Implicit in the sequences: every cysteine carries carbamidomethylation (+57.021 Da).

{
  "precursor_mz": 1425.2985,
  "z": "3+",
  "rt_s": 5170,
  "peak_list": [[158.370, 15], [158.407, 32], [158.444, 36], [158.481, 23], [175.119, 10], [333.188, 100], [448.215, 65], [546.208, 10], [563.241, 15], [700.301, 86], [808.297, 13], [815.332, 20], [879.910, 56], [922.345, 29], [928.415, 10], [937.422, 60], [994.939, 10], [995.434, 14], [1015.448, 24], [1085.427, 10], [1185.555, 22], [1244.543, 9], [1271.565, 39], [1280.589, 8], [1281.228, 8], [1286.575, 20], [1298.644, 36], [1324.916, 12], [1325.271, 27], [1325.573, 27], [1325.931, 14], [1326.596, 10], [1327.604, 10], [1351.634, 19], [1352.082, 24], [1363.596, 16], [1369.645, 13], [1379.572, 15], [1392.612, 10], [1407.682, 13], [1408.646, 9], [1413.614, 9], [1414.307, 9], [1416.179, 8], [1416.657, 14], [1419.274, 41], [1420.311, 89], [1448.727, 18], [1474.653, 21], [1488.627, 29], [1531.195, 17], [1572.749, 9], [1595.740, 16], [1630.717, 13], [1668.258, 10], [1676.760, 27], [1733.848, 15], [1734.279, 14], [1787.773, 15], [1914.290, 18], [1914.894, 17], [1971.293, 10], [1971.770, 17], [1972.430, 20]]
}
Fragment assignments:
175.12 y1
333.19 y3
448.22 y4
563.24 y5
700.30 y6
815.33 y7
928.42 y8
1015.45 y9
1185.56 y11
1298.64 y12
1630.72 y15
879.91 y16²⁺
937.42 y17²⁺
994.94 y18²⁺
1271.57 y23²⁺
1474.65 y26²⁺
1531.20 y27²⁺
1676.76 y29²⁺
1734.28 y30²⁺
1324.92 y34³⁺
546.21 b5
922.35 b8
1085.43 b9
1326.60 b11
1572.75 b13
1488.63 b25²⁺
1787.77 b31²⁺
1668.26 y29-NH3²⁺
1408.65 b12-NH3
1419.27 parent-H2O³⁺
995.43 y18²⁺ isotope
1327.60 b11 isotope
Likeliest peptide: VSDDEFNN[+0.9840]YKLVFCPQQAEDDKCGDIGISIDHDDGTR (likely, 75%) or VSDDEFN[+0.9840]NYKLVFCPQQAEDDKCGDIGISIDHDDGTR (unlikely, 20%)
Localization is not certain.
Measured neutral mass: 4272.874 Da

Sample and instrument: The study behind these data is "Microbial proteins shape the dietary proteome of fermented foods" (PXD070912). The sample: material: tempeh; extract: SDS lysate, S-Trap tryptic peptides. Digestion: trypsin. Instrument: Orbitrap Exploris 480 (fragmentation by HCD).